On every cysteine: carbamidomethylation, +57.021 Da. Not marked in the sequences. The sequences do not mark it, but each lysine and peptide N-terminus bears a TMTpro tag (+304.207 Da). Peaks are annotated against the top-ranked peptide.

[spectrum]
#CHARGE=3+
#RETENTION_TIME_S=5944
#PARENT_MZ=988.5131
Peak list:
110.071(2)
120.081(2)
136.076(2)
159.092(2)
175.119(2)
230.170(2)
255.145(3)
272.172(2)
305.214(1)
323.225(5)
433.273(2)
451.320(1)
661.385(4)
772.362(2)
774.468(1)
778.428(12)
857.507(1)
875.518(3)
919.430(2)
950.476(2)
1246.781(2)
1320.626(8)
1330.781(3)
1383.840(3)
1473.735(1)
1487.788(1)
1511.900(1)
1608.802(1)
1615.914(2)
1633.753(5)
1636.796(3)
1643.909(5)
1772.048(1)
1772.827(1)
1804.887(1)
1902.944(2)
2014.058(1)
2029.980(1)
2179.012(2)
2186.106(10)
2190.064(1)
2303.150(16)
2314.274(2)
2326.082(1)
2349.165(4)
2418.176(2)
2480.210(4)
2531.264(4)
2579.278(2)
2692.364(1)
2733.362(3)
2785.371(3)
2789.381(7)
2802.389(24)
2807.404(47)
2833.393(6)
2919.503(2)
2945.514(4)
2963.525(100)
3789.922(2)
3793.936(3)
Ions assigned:
- y1 +R, 175.119
- y2 +P, 272.172
- y6, 778.428
- y8 +GD, 950.476
- y12, 1320.626
- y15 +PSE, 1633.753
- y17 +LR, 1902.944
- y19 +TW, 2190.064
- y20 +L, 2303.150
- y21 +D, 2418.176
- y22 +L, 2531.264
- b1 +Q, 433.273
- b3 +LD, 661.385
- b4 +L, 774.468
- b5 +T, 875.518
- b8 +WLR, 1330.781
- b11 +PSE, 1643.909
- b15, 2014.058
- b17 +GD, 2186.106
- b18 +Y, 2349.165
- b19 +M, 2480.210
- b20 +V, 2579.278
- b21 +L, 2692.364
- y2-NH3, 255.145
- y16-NH3, 1772.827
- b5-H2O, 857.507
- a11, 1615.914
- precursor, 2963.525
- immonium Y, 136.076
- immonium W, 159.092
- tag ion, 305.214
Proposed peptide: QLDLTWLRPSEPGSEGDYMVLPR (confidence 99%)
Mods: only the fixed ones; Molecular formula: C126[13C]7H208N32[15N]2O40S; Precursor mass error: -0.3 ppm; Share of listed intensity explained: 61%; Bond coverage: 15 of 22; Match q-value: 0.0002; From protein: Adhesion G protein-coupled receptor B2 (Adgrb2, D3ZN99); Location: 1327-1349; Species: Rattus norvegicus; Neutral mass: 2962.517 Da; Order taken from the database: L7-R8, P9-E11, P12-E15, G16-D17

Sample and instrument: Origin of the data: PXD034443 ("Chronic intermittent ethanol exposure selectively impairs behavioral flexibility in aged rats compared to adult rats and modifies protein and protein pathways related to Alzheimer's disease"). Origin (species): Rattus norvegicus. The peptides result from digestion with trypsin. These spectra were measured on Q Exactive HF.